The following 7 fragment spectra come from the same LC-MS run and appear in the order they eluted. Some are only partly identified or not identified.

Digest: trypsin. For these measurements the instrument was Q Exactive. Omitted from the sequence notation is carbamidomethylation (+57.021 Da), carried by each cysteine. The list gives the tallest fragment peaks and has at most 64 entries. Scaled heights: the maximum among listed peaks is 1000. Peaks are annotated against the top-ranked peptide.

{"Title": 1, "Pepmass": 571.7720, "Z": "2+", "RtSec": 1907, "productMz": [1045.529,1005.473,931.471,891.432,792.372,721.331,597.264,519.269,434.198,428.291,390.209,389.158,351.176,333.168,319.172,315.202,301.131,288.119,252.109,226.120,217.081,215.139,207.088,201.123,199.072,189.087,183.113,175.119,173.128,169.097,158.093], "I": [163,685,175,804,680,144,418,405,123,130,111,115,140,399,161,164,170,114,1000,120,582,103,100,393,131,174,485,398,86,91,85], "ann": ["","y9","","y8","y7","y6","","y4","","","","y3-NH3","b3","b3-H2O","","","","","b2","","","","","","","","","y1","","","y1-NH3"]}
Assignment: HNVASDICAR
Match confidence: 98%

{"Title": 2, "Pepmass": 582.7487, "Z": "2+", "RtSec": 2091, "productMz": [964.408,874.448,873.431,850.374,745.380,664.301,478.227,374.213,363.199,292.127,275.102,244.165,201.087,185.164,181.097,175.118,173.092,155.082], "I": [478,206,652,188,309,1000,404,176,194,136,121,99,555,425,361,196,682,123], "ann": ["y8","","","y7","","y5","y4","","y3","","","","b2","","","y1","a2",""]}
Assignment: AENGEWDSTR
Match confidence: 95%

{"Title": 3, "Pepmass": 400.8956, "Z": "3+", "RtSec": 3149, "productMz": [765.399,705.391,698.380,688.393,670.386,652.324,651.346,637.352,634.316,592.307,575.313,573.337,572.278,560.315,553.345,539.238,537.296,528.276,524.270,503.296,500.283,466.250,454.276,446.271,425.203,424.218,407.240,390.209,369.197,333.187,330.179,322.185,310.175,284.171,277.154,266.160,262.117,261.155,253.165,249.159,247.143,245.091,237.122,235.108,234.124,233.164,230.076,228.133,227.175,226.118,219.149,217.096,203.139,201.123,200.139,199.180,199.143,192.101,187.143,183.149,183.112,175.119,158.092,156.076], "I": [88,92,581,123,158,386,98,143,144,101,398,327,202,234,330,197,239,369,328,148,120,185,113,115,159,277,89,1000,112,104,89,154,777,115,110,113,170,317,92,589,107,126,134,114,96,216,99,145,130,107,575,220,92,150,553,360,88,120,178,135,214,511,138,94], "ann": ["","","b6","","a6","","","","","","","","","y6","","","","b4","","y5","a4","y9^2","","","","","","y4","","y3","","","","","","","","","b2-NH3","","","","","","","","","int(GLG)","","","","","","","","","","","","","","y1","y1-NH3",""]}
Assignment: IREELGLGSAR
Match confidence: 98%

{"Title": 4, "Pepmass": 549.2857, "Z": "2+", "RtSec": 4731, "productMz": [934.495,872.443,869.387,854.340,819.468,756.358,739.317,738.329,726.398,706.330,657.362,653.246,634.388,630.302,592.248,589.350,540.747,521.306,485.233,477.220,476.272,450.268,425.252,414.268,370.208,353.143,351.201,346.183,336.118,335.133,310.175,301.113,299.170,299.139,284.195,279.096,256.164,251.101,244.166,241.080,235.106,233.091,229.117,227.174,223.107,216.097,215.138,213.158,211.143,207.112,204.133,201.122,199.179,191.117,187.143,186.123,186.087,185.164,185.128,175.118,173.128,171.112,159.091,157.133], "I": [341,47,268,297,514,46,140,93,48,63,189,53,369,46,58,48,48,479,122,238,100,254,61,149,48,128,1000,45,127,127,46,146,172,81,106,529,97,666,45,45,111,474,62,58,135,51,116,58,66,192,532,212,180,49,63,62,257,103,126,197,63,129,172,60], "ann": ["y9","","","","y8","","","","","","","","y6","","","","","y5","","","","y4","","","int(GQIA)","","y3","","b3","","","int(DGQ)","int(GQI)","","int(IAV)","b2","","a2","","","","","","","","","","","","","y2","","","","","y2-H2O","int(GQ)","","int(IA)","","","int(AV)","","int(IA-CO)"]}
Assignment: YDGQIAVFGK
Match confidence: 99%

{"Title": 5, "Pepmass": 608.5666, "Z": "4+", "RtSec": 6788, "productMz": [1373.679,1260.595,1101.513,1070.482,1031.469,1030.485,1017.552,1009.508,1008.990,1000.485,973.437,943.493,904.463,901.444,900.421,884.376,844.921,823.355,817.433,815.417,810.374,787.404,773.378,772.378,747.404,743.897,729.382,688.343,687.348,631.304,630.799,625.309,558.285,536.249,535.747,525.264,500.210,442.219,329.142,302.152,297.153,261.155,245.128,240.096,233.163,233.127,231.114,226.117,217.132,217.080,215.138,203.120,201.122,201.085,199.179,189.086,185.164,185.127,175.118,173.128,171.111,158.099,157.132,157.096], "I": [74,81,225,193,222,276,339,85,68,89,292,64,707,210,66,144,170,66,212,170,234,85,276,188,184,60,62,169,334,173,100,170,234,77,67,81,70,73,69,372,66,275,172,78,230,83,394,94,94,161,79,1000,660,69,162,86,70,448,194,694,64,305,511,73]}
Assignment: not identified

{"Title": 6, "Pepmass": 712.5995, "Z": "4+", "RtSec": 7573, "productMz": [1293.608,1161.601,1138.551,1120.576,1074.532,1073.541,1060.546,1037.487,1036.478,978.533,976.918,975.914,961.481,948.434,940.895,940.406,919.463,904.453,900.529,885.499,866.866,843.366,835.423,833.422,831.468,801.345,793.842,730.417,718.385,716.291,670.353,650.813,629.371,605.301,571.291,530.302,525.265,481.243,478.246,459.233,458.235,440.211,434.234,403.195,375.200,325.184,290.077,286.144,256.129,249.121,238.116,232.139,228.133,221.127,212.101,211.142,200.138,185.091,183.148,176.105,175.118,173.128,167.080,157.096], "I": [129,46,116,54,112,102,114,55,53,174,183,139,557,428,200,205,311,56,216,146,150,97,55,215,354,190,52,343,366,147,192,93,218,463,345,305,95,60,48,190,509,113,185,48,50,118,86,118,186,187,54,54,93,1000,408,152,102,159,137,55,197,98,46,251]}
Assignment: none found

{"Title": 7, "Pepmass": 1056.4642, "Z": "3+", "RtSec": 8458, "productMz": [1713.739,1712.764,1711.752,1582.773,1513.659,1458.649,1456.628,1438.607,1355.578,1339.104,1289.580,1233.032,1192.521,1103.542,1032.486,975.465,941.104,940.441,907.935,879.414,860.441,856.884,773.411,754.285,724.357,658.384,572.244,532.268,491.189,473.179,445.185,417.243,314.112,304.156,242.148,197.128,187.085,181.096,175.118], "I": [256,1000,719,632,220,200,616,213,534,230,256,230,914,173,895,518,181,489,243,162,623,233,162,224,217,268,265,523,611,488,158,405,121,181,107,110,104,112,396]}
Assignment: no reliable match